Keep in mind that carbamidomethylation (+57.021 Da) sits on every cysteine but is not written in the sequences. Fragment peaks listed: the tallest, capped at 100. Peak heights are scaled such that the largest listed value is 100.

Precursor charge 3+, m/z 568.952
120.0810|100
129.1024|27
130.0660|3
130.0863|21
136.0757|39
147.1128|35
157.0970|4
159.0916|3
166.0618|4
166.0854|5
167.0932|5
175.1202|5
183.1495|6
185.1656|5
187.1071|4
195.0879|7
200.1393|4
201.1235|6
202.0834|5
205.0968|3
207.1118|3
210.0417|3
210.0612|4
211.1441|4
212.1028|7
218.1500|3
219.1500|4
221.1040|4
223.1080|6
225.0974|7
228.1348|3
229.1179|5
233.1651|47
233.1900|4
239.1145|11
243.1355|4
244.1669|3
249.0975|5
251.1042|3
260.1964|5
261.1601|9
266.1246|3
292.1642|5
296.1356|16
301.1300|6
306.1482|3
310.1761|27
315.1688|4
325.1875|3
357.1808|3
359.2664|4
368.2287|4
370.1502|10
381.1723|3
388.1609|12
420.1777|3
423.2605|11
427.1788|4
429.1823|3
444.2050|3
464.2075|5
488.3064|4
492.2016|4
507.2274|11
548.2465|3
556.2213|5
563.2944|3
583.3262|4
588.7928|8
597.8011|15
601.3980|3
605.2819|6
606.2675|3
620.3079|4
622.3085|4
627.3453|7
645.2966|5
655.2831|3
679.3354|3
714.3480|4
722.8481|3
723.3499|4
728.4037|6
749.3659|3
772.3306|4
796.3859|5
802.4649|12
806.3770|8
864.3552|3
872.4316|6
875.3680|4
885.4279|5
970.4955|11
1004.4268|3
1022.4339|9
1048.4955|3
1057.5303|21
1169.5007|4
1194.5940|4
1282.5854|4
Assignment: LFSYHSGGQTGFLYK, 0.99
Modifications: none
Share of listed intensity explained: 59%
Organism: Caenorhabditis elegans
Marked peaks: 120.0810: imm(F), 129.1024: y1-H2O, 130.0863: y1-NH3, 136.0757: imm(Y), 147.1128: y1, 202.0834: internal SGG, 205.0968: internal GF, 223.1080: internal SY-CO, 225.0974: internal HS, 233.1651: a2, 251.1042: internal SY, 261.1601: b2, 292.1642: y2-H2O, 301.1300: internal YH, 310.1761: y2, 370.1502: internal SYH-H2O, 388.1609: internal SYH, 423.2605: y3, 588.7928: y11-H2O 2+, 597.8011: y11 2+, 627.3453: y5, 679.3354: y12 2+, 722.8481: y13 2+, 723.3499: y13 2+ 13C, 728.4037: y6, 796.3859: y14 2+, 970.4955: y9, 1057.5303: y10, 1194.5940: y11, 1282.5854: b12

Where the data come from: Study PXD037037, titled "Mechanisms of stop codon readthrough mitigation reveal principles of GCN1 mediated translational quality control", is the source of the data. The study covers Caenorhabditis elegans and Homo sapiens. The protein sample was treated with trypsin for digestion. Setup: Q Exactive HF, HCD.